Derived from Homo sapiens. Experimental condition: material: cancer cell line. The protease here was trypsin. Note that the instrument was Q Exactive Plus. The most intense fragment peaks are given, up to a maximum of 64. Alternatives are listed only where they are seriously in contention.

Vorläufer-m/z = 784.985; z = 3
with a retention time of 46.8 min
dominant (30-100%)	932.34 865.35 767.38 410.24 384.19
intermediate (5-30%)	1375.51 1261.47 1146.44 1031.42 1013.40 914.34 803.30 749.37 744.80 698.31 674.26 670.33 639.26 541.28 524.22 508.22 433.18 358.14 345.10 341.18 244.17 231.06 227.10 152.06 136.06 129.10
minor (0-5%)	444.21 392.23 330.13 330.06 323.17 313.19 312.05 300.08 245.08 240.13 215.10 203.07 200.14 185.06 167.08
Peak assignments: 865.35 is y7, 767.38 is y7-H3PO4, 410.24 is y4-H3PO4, 932.34 is b8, 384.19 is y7-H3PO4++, 1375.51 is b12, 433.18 is y7++, 508.22 is y4, 1031.42 is b9, 1261.47 is b11, 803.30 is b7, 227.10 is int(PE), 244.17 is y2, 541.28 is y5-H3PO4, 744.80 is b13++, 1146.44 is b10, 639.26 is y5, 674.26 is b6, 345.10 is int(DDN), 670.33 is y6-H3PO4, 129.10 is y1-H2O, 231.06 is int(DD), 358.14 is int(PEM), 1013.40 is b9-H2O, 914.34 is b8-H2O, 215.10 is int(VD), 444.21 is b4, 330.13 is int(VDD), 313.19 is y3-H3PO4, 240.13 is b2-H2O, 245.08 is int(DE), 203.07 is int(DD-CO)
Match: KEADDDEEVDDNIPEMPS[+79.9663]PK
Certainty: firm
Modified residues: phosphorylation on S18
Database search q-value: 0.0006
Protein match: DNA (cytosine-5)-methyltransferase 1 (DNMT1, P26358)
Observed mass: 2351.933 Da
Specificity: one end was not made by the enzyme
Residues the ladder does not order: K1-D4, P14-E15, P17-S18, P19-K20